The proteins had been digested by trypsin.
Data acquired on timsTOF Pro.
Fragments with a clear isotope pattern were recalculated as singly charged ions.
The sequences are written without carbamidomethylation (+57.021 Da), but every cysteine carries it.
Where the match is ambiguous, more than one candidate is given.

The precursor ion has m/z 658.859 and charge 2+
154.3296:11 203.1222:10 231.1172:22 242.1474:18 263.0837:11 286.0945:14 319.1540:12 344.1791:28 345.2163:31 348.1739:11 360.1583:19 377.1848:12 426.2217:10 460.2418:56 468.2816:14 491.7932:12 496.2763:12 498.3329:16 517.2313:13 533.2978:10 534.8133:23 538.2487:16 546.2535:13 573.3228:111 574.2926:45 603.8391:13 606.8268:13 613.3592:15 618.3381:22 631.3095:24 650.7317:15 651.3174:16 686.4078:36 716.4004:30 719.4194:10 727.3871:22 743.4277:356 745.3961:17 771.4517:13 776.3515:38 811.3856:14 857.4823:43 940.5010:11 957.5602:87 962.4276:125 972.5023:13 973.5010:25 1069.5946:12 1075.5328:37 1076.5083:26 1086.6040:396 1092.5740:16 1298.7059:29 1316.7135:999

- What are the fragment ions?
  {"203.1222": "a2", "231.1172": "b2", "344.1791": "internal EK(+86.04)", "345.2163": "y3", "360.1583": "b3", "460.2418": "y4", "573.3228": "y5", "574.2926": "b4", "631.3095": "b5", "686.4078": "y6", "743.4277": "y7", "857.4823": "b7", "957.5602": "y8", "972.5023": "b8", "1069.5946": "y9-NH3", "1086.6040": "y9", "1316.7135": "precursor"}

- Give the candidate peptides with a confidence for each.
  MVEK(+86.04)GIIDPTK, probability 0.90

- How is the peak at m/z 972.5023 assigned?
  Identity of m/z 972.5023: b8 - the first 8 residues (MVEKGIID), charge 1+.

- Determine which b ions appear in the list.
  b2, b3, b4, b5, b7 and b8.

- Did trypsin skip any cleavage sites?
  It has none.